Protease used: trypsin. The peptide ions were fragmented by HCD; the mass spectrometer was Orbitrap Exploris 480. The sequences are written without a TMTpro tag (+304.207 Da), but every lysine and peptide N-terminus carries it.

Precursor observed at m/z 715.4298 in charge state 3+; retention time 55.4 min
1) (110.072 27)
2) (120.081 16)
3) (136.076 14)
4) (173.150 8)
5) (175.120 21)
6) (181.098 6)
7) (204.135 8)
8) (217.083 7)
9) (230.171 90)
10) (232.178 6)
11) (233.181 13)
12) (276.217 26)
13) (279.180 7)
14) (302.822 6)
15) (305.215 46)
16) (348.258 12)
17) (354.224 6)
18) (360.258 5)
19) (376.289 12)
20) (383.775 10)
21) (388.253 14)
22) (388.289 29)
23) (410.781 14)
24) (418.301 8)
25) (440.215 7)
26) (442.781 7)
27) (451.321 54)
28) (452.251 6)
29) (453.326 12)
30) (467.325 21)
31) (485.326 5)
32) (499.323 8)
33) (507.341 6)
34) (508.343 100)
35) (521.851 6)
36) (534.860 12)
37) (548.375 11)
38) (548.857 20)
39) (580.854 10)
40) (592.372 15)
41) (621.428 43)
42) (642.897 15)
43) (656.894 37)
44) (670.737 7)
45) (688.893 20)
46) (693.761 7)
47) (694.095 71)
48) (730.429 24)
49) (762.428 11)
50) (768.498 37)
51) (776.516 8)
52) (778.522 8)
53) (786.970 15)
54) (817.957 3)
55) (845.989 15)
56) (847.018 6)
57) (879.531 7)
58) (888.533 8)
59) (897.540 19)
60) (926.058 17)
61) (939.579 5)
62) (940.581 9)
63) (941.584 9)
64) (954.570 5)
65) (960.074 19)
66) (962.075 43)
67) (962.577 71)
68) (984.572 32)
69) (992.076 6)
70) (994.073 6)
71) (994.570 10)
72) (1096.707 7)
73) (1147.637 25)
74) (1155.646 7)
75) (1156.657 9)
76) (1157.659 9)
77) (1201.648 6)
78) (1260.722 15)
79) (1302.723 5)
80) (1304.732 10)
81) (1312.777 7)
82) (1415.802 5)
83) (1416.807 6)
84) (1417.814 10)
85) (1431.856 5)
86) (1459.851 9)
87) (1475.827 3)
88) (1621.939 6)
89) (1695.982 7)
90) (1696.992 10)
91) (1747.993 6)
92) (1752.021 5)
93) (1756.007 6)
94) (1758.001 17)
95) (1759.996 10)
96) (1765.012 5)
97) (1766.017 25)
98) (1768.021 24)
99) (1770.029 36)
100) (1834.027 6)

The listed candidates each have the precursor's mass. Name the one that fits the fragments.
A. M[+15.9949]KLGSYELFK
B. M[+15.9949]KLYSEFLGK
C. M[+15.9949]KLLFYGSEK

B: M[+15.9949]KLYSEFLGK. b and y ions matched to peaks: 8 for A, 15 for B and 7 for C.

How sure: 99%
Fragment annotation:
ion	m/z
y2	508.343
precursor-CH4SO+++	694.095
y1	451.321
cleaved tag	305.215
y3	621.428
y4	768.498
y6	984.572
y7	1147.637
b6++	688.893
y5	897.540
imm F	120.081
y8	1260.722
imm Y	136.076
b7++	762.428
b4++	580.854
b7-CH4SO	1459.851
b3++	499.323
b4-CH4SO	1096.707
b6-CH4SO	1312.777
y5-H2O	879.531
b2++	442.781
b1	452.251
y9++	847.018